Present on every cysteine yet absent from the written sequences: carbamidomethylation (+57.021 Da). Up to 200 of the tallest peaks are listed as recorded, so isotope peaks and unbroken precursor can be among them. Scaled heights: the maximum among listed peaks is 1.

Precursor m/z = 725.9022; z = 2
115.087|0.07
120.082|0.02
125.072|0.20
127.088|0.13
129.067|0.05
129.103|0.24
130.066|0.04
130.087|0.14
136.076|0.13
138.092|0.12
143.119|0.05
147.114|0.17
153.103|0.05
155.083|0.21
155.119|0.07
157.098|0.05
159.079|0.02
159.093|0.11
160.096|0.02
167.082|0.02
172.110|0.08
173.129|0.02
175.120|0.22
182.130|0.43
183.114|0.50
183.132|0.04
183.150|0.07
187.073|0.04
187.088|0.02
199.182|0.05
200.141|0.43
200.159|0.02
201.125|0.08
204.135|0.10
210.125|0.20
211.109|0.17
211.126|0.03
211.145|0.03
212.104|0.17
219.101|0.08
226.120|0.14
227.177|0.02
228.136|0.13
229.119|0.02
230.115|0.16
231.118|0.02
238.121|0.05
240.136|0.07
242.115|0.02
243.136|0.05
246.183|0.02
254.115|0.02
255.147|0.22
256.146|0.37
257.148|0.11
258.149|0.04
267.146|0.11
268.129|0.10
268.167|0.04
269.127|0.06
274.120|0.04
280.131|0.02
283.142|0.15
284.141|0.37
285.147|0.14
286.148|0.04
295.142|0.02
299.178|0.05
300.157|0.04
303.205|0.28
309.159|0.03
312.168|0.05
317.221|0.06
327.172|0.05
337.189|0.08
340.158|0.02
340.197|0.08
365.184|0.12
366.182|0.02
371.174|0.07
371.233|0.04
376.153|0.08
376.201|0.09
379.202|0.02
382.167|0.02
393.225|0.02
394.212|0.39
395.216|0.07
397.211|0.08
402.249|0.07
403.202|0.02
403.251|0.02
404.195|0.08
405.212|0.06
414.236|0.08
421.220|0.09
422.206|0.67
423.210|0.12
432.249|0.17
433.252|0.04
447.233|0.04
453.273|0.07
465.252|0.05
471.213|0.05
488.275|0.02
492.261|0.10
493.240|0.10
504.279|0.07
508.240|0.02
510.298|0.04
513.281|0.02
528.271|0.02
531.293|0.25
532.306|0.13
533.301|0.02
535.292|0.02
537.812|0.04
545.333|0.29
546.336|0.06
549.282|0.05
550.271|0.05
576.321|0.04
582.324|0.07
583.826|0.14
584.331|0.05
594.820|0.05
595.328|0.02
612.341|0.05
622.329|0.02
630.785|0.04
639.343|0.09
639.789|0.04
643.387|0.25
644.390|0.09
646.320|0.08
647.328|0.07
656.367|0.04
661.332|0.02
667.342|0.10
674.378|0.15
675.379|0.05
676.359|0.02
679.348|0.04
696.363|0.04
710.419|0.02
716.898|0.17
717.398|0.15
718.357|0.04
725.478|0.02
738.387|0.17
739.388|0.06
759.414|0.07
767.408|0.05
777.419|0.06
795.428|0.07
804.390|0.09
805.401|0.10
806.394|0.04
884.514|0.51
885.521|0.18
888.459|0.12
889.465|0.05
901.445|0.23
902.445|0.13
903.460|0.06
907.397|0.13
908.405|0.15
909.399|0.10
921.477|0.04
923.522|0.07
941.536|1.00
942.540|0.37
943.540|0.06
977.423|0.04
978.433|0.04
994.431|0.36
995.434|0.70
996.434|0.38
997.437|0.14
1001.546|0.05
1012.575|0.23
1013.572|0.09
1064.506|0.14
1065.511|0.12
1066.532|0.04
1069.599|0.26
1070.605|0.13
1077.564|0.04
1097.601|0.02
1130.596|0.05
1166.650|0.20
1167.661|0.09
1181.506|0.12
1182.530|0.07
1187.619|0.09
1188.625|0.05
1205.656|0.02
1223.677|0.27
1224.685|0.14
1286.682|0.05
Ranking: {"QVGPGAGPLELEGVK": "near certain, 99%"}
PTMs: none
Precursor error: +4.9 ppm
Explained intensity: 47%
Bond coverage: 12 of 14
Measured neutral mass: 1449.790 Da
Residues the ladder does not order: Q1-V2, P8-L9
Ions assigned:
- 127.088: int GP-CO
- 129.067: int GA
- 129.103: y(1)-H2O
- 130.087: y(1)-NH3
- 147.114: y(1)
- 155.083: int GP
- 157.098: int VG
- 159.079: int EG-CO
- 183.150: int PL-CO
- 187.073: int EG
- 200.141: a(2)
- 210.125: b(2)-H2O
- 211.109: b(2)-NH3
- 211.126: b(2)-H2O isotope
- 211.145: int PL
- 212.104: int GPG
- 226.120: int PGA
- 228.136: b(2)
- 243.136: int LE
- 246.183: y(2)
- 267.146: b(3)-H2O
- 268.129: b(3)-NH3
- 268.167: int GPL
- 283.142: int GPGA
- 300.157: int LEG
- 303.205: y(3)
- 365.184: b(4)-NH3
- 397.211: int GPLE
- 414.236: y(4)-H2O
- 421.220: b(5)-H2O
- 422.206: b(5)-NH3
- 423.210: b(5)-NH3 isotope
- 432.249: y(4)
- 433.252: y(4) isotope
- 453.273: int PLEL
- 492.261: b(6)-H2O
- 493.240: b(6)-NH3
- 545.333: y(5)
- 546.336: y(5) isotope
- 549.282: b(7)-H2O
- 550.271: b(7)-NH3
- 583.826: y(12) 2+
- 584.331: y(12) 2+ isotope
- 612.341: y(13) 2+
- 639.343: int PLELEG
- 656.367: y(6)-H2O
- 674.378: y(6)
- 675.379: y(6) isotope
- 716.898: precursor-H2O 2+
- 717.398: precursor-H2O 2+ isotope
- 759.414: b(9)-H2O
- 884.514: y(8)
- 885.521: y(8) isotope
- 888.459: b(10)-H2O
- 889.465: b(10)-H2O isotope
- 923.522: y(9)-H2O
- 941.536: y(9)
- 942.540: y(9) isotope
- 943.540: y(9) 2nd isotope
- 1001.546: b(11)-H2O
- 1012.575: y(10)
- 1013.572: y(10) isotope
- 1069.599: y(11)
- 1070.605: y(11) isotope
- 1130.596: b(12)-H2O
- 1166.650: y(12)
- 1167.661: y(12) isotope
- 1187.619: b(13)-H2O
- 1188.625: b(13)-H2O isotope
- 1205.656: y(13)-H2O
- 1223.677: y(13)
- 1224.685: y(13) isotope
- 1286.682: b(14)-H2O

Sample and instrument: The sample was taken from Homo sapiens. Method used for fragmentation: HCD.